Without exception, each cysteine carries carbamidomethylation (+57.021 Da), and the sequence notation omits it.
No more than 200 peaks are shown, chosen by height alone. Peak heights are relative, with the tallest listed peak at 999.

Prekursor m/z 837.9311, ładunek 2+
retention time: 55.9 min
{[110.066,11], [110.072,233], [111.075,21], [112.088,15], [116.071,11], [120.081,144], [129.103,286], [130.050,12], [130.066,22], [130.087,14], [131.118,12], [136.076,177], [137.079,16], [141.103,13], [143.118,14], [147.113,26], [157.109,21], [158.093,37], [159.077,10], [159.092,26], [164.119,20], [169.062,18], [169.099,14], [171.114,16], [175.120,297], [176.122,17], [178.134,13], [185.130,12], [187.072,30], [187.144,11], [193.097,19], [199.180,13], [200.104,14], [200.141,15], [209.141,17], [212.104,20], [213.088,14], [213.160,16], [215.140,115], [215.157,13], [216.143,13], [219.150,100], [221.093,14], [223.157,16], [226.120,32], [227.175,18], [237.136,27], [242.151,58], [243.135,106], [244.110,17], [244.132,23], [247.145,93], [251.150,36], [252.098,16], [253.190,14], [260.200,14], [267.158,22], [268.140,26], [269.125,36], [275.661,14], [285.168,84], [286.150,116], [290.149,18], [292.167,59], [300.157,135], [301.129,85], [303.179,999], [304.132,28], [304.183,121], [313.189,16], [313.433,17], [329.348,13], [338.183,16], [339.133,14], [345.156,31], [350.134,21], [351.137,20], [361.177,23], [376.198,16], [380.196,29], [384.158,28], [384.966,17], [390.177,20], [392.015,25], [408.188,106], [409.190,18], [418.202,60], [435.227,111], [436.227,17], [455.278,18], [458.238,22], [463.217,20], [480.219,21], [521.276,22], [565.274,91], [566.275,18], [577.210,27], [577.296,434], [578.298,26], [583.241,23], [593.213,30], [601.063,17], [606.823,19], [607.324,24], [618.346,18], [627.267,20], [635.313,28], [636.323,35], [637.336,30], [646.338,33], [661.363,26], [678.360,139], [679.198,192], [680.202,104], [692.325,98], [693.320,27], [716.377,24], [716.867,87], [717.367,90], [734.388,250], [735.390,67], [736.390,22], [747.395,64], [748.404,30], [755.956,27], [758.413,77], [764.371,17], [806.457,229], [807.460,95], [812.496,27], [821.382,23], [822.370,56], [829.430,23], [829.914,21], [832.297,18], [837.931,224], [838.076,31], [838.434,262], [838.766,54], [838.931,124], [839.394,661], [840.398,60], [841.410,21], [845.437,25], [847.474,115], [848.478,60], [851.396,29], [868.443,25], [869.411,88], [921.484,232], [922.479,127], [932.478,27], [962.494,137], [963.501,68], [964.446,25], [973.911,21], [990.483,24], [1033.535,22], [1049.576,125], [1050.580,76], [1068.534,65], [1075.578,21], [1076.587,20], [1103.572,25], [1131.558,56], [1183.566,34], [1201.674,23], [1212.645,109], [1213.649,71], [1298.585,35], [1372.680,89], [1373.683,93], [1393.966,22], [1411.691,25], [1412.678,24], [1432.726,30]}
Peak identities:
y2 303.179
y1 175.120
p(2+)+i 838.434
y7 921.484
y6 806.457
p(2+) 837.931
immonium Y 136.076
immonium F 120.081
y5 678.360
b3 300.157
y7+i 922.479
y8 1049.576
p(2+)+2i 838.931
y2+i 304.183
y2-NH3 286.150
a2 215.140
a4 435.227
y9 1212.645
b2 243.135
y6+i 807.460
b11+i 1373.683
y4 565.274
y11(2+)+i 717.367
b11 1372.680
b7 869.411
y11(2+) 716.867
y2-H2O 285.168
y8+i 1050.580
y9+i 1213.649
y3 418.202
internal-YK 292.167
y1-NH3 158.093
y11 1432.726
internal-EG 187.072
b7-H2O 851.396
internal-GYY 384.158
y9(2+)+i 607.324
internal-KD 244.132
y1-H2O 157.109
a7 841.410
internal-EGY 350.134
b4 463.217
internal-GY-CO 193.097
y9(2+) 606.823
internal-EG-H2O 169.062
y4+i 566.275
y1+i 176.122
a4+i 436.227
immonium Y+i 137.079
immonium R-NH3 112.088
internal-GY 221.093
a2+i 216.143
internal-EG-CO 159.077
Hits:
* LEGYYKDKLFDQR (confidence 99%)
Chemical formula: C77H115N19O23; Monoisotopic mass: 1673.8413 Da; Precursor error: +3.8 ppm; Explained intensity: 49%; Taxon: Homo sapiens; Neutral mass: 1673.848 Da; Stretches of unproven order: L1-E2
Likely also present: IGEGENLDLPYGLER, 2+, precursor 837.92. Ions: b2 171.114, y5 637.336, y6 734.388, y7 847.474, y8 962.494, y9 1075.578

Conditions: The specimen is from Homo sapiens. Fragmented using HCD.